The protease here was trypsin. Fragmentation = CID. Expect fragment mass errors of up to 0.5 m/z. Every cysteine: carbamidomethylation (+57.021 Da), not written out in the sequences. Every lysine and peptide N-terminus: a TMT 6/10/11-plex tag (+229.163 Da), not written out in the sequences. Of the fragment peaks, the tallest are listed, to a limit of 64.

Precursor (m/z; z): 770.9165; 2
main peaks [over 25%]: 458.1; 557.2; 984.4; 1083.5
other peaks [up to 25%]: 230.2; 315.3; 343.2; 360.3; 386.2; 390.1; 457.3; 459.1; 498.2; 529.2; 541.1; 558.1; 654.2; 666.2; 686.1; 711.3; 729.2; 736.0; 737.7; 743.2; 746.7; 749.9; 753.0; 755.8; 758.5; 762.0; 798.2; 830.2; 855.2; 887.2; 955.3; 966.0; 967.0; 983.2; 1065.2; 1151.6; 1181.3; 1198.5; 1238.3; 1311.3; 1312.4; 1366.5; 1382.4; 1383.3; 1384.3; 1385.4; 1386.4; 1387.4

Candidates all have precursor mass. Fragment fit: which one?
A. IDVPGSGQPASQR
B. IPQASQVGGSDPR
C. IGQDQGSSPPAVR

The answer is A.

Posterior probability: 0.99
Matched peaks:
315.3: a1+
343.2: b1+
390.1: y3+
458.1: b2+
459.1: b2+ isotope
529.2: a3+
541.1: y5-NH3+
557.2: b3+
743.2: y7+
762.0: p-H2O++
798.2: b6+
887.2: y9+
983.2: b8+
984.4: y10+
1083.5: y11+
1151.6: b10+
1198.5: y12+
1366.5: b12+